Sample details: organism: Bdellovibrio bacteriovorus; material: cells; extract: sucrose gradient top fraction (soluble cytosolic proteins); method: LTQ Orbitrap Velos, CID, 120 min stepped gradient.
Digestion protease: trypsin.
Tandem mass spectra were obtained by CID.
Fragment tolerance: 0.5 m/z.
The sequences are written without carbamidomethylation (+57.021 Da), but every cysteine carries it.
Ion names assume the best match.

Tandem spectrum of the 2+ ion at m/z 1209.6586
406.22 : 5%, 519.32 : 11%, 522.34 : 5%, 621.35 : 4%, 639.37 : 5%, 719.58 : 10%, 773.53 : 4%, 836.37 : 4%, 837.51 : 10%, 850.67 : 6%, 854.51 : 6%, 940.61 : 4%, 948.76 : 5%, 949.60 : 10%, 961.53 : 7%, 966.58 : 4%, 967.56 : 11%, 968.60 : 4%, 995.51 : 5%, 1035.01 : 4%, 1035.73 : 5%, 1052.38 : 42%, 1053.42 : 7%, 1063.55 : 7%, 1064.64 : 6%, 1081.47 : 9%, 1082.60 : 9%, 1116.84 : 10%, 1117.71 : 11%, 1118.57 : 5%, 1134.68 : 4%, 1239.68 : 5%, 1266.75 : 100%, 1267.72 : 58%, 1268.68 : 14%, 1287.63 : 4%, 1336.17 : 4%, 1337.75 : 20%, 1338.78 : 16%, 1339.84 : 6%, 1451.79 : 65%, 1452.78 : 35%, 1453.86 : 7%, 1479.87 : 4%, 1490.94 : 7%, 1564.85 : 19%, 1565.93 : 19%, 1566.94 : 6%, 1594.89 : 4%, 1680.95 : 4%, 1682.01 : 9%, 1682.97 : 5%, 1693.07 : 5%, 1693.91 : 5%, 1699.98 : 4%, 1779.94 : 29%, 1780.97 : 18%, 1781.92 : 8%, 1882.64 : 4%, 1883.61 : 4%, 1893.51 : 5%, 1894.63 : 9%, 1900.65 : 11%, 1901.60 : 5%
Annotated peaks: {"406.22": "y3", "519.32": "y4", "719.58": "y6", "995.51": "y8", "1082.60": "y9", "1266.75": "y11", "1337.75": "y12", "1451.79": "y13", "1564.85": "y14", "1779.94": "y16", "1052.38": "y19²⁺", "1116.84": "y20²⁺", "639.37": "b6", "854.51": "b8", "967.56": "b9", "1081.47": "b10", "1699.98": "b16", "621.35": "b6-H2O", "836.37": "b8-H2O", "837.51": "b8-NH3", "949.60": "b9-H2O", "1063.55": "b10-H2O", "1134.68": "b11-H2O", "1682.01": "b16-H2O", "968.60": "b9+i", "1267.72": "y11+i", "1338.78": "y12+i", "1452.78": "y13+i", "1565.93": "y14+i", "1780.97": "y16+i"}
Rank 1: VSEPIISQINAPSSYLTVLMQK, 0.99
Modifications: none
Calculated monoisotopic mass: 2417.2876 Da
Matched intensity: 74%
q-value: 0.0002
From protein: Uncharacterized protein (Bd0214, Q6MR82)
Species: Bdellovibrio bacteriovorus
Measured neutral mass: 2417.303 Da
Stretches of unproven order: V1-S2, P4-I6, S7-Q8, P12-S13, Y15-L16, T17-V18, M20-K22